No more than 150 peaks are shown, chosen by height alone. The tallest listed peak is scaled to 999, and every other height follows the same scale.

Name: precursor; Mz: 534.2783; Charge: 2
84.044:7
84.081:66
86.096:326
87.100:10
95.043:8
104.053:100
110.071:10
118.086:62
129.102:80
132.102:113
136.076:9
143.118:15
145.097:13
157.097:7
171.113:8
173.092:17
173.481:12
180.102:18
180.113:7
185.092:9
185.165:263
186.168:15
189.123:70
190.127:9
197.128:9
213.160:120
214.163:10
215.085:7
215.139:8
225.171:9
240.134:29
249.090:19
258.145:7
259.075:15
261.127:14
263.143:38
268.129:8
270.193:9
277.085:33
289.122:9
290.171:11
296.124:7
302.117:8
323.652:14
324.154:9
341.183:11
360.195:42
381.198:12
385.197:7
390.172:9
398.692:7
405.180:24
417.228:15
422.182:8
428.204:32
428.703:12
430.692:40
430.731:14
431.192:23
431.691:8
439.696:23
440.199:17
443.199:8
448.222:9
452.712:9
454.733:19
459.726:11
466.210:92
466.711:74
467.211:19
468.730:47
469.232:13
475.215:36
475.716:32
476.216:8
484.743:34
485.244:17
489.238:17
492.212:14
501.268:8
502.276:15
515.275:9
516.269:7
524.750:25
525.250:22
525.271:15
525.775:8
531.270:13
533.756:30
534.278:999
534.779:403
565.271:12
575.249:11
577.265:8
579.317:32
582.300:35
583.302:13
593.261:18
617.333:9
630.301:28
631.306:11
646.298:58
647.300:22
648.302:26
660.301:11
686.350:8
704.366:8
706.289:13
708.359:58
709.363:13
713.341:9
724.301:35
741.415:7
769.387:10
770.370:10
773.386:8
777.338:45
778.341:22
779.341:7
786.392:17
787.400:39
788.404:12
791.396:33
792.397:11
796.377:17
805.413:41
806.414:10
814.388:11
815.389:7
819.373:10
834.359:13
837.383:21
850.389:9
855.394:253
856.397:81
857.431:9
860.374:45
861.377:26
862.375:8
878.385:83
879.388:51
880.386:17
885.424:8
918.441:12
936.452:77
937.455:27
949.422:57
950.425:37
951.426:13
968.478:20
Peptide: VIM(ox)EKSTML
How sure: high
Close rivals: n/a
Modified residues: oxidation on M3
Error: +1.7 ppm
Bond coverage: 8 of 8
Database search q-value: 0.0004
Protein match: PC4 and SFRS1-interacting protein (PSIP1, O75475)
Neutral mass: 1066.542 Da
Stretches of unproven order: none
Marked peaks:
- imm E-H2O, 84.044
- imm K-NH3, 84.081
- imm L/I, 86.096
- imm L/I iso1, 87.100
- imm M, 104.053
- y1, 132.102
- a2, 185.165
- a2 iso1, 186.168
- b2, 213.160
- b2 iso1, 214.163
- EK-H2O internal, 240.134
- M(ox)E-CO internal, 249.090
- EK internal, 258.145
- M(ox)E-H2O internal, 259.075
- IM(ox) internal, 261.127
- y2, 263.143
- M(ox)E internal, 277.085
- b3, 360.195
- IM(ox)E internal, 390.172
- M(ox)EK internal, 405.180
- y7++, 428.204
- y7++ iso1, 428.703
- KSTM internal, 448.222
- b8-H2O++, 459.726
- b8++, 468.730
- b8++ iso1, 469.232
- y8++, 484.743
- y8++ iso1, 485.244
- b4, 489.238
- M(ox)EKS internal, 492.212
- p-CH4SO++, 502.276
- p-H2O++, 525.271
- p-H2O++ iso1, 525.775
- p++, 534.278
- p++ iso1, 534.779
- y5, 579.317
- b5, 617.333
- b6-H2O, 686.350
- b6, 704.366
- y6, 708.359
- y6 iso1, 709.363
- b7-CH4SO, 741.415
- b7-H2O, 787.400
- b7-H2O iso1, 788.404
- y7-CH4SO, 791.396
- y7-CH4SO iso1, 792.397
- b7, 805.413
- b7 iso1, 806.414
- y7-H2O, 837.383
- y7, 855.394
- y7 iso1, 856.397
- b8-H2O, 918.441
- b8, 936.452
- b8 iso1, 937.455
- y8, 968.478
Likely interfering peptide: RLM(ox)NDMTAV/2 at m/z 533.75, with y1 118.086, y2 189.123, b2 270.193, y3 290.171, b3 417.228, b4 531.270, b5 646.298, b6 777.338, b7 878.385, b8 949.422

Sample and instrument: The sample was taken from Homo sapiens. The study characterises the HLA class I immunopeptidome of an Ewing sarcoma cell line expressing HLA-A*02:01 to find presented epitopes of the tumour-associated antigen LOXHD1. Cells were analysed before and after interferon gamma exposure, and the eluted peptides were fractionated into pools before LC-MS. Experimental condition: run type: fraction series; strain: SK-N-MC expressing HLA-A*02:01; material: cells; health: Ewing sarcoma; treatment: interferon gamma; dose: 100 IU/mL; time: 24 h; extract: HLA class I peptides (bb7.2 immunoprecipitation); fraction: 8. Which protease was used? None; the peptides were measured undigested. The peptide ions were fragmented by HCD; the mass spectrometer was Orbitrap Fusion.